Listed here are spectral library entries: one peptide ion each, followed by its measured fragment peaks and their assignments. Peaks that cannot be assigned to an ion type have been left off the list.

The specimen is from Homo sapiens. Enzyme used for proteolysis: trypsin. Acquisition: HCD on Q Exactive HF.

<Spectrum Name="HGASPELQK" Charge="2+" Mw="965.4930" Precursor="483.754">
<m_z>101.0714 102.0554 110.0718 129.1027 130.0869 147.1131 195.0874 257.1605 258.1446 266.1258 275.1722 353.1605 388.2541 579.2540 692.3336 829.4426</m_z>
<y>29 13 97 100 26 49 16 13 23 8 11 11 8 31 17 27</y>
<ion>"immonium Q" "immonium E" "immonium H" "y1-H2O" "y1-NH3" "y1" "b2" "y2-H2O" "y2-NH3" "b3" "y2" "b4" "y3" "b6" "b7" "y8"</ion>
</Spectrum>
Reliability: 0.99

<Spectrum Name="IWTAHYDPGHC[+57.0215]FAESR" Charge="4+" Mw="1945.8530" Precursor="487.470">
<m_z>102.0556 110.0718 120.0811 136.0760 159.0919 175.1192 262.1514 272.1744 453.7001 462.2318 530.7360 609.2997 769.3304</m_z>
<y>35 100 68 49 42 33 28 33 23 21 93 35 54</y>
<ion>"immonium E" "immonium H" "immonium F" "immonium Y" "immonium W" "y1" "y2" "a2" "y7^2" "y4" "y9^2" "y5" "y6"</ion>
</Spectrum>
Reliability: 0.99

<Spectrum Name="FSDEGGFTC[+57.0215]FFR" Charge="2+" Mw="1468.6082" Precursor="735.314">
<m_z>102.0555 120.0812 175.1199 207.1128 235.1076 322.1874 332.1243 350.1342 469.2503 629.2867 730.3310 877.4066 934.4299 991.4453 1120.4957 1235.5154 1322.5415</m_z>
<y>9 100 30 22 12 9 14 10 14 10 19 12 24 48 20 24 8</y>
<ion>"immonium E" "immonium F" "y1" "a2" "b2" "y2" "b3-H2O" "b3" "y3" "y4" "y5" "y6" "y7" "y8" "y9" "y10" "y11"</ion>
</Spectrum>
Reliability: 0.99